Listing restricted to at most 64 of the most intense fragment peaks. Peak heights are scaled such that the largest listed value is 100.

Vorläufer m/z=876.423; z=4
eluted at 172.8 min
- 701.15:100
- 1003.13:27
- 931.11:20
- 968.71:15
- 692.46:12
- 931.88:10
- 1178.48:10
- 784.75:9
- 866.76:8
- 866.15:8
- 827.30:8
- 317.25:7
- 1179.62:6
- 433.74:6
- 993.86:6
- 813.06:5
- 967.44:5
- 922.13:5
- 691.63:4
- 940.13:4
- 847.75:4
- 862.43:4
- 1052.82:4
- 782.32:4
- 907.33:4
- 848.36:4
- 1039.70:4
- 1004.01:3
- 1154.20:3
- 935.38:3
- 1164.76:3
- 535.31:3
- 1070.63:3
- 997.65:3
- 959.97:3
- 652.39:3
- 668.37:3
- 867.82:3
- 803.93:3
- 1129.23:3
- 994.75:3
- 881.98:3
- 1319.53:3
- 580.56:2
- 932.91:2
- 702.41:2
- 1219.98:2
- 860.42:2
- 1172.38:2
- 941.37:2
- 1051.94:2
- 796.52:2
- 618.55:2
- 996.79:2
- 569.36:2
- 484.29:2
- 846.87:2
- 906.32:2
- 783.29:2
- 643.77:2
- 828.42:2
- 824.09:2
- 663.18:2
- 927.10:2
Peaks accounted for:
| m/z | ion |
|---|---|
| 668.37 | y6+ |
| 967.44 | y9+ |
| 701.15 | y14++ |
| 784.75 | y15++ |
| 862.43 | y17++ |
| 317.25 | b1+ |
| 935.38 | b7+ |
| 1178.48 | b10+ |
| 968.71 | b19++ |
| 848.36 | y8-H2O+ |
| 931.11 | b18-H2O++ |
| 1003.13 | b20-H3PO4++ |
| 1179.62 | b10+ M+1 |
Interpretation: (+229.16)-SPGAFDMSGVGGSLAESVGS(+79.97)PPPAATPTPTPPTR, high
PTMs: a TMT 6/10/11-plex tag on the N-terminus and phosphorylation on S20
Monoisotopic mass: 3501.6690 Da
Intensity explained: 54%
Bond coverage: 8 of 33
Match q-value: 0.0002
Order not fixed by the main ion series: P2-M7, S8-V10, G11-S17, V18-G19, P21-A25, T26-T28, P29-R34

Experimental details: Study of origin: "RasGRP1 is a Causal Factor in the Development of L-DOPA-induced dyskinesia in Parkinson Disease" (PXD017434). Source organism: Mus musculus. The sample: material: striatum; treatment: L-DOPA; extract: phosphopeptide enrichment (Fe-NTA). Cleaved with trypsin. The instrument was Orbitrap Fusion, and the fragmentation method was CID. Expect fragment mass errors of up to 0.5 m/z.